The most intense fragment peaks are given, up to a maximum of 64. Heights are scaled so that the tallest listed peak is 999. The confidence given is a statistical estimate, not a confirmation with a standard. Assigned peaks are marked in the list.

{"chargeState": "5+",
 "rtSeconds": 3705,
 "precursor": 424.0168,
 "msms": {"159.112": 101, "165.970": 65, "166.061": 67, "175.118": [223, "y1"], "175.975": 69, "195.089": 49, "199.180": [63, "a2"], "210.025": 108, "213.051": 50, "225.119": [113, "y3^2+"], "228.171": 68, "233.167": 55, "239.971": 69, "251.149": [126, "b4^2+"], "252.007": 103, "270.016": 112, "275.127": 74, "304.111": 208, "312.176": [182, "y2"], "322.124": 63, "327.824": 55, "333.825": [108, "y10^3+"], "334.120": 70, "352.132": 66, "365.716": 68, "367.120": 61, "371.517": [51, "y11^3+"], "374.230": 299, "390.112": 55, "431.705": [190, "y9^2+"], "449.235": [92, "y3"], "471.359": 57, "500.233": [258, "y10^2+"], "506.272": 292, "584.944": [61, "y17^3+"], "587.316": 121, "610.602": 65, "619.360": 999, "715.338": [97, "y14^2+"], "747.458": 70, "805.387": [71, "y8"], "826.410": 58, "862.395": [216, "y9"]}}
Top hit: ILHHSVTSEIHGGGGGQHHR (99%)
Chemical formula: C89H138N34O27 | Monoisotopic mass: 2115.0471 Da | Precursor error: +0.3 ppm | Backbone bonds with an ion: 10 of 19 | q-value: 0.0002

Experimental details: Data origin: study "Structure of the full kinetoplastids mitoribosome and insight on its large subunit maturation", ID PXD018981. Organisms in this study: Leishmania tarentolae and Trypanosoma cruzi cruzi. Proteolysis: trypsin. Acquisition instrument: Q Exactive.